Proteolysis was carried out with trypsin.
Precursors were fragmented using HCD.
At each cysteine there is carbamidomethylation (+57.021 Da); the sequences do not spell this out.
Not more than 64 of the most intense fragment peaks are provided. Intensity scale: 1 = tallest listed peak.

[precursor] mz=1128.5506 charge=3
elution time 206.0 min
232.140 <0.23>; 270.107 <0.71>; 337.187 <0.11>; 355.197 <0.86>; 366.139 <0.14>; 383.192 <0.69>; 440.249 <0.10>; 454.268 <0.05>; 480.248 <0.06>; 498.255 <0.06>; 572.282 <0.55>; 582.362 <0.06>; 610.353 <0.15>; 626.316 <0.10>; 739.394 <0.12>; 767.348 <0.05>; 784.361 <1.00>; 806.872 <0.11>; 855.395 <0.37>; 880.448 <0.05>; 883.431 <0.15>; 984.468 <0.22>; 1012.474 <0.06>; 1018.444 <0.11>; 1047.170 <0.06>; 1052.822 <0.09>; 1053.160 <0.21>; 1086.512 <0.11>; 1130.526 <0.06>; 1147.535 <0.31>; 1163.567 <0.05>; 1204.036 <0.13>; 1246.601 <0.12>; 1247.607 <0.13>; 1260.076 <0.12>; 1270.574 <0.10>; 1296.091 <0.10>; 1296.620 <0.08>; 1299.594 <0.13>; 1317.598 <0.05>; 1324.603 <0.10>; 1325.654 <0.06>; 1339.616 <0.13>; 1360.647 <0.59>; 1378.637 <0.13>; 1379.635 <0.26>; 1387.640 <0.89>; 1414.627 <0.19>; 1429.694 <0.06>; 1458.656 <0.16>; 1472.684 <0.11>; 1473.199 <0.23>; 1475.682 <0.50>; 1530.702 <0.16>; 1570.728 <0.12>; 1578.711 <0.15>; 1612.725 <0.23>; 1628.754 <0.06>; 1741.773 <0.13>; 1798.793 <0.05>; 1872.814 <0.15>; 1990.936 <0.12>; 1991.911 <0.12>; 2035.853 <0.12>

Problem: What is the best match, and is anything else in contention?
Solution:
#1 KVPDGLPSALEQLYMEHN(+0.98)NVYTVPDSYFR 98%

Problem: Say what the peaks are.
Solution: 270.107 = int PDG, 355.197 = int GLPS, 383.192 = int PDGL, 440.249 = b4, 480.248 = b5-NH3, 498.255 = int PSALE, 572.282 = y4, 582.362 = a6, 610.353 = b6, 626.316 = int PSALEQ, 784.361 = y6, 806.872 = y13(2+), 883.431 = y7, 984.468 = y8, 1012.474 = b18(2+), 1018.444 = y16(2+), 1052.822 = y27(3+), 1053.160 = y27(3+) iso1, 1130.526 = y9-NH3, 1147.535 = y9, 1246.601 = y10, 1247.607 = y10 iso1, 1260.076 = y20(2+), 1360.647 = y11, 1378.637 = y23-H2O(2+), 1387.640 = y23(2+), 1458.656 = y12-NH3, 1472.684 = y25(2+), 1475.682 = y12, 1578.711 = y27(2+), 1612.725 = y13, 1741.773 = y14, 1872.814 = y15, 2035.853 = y16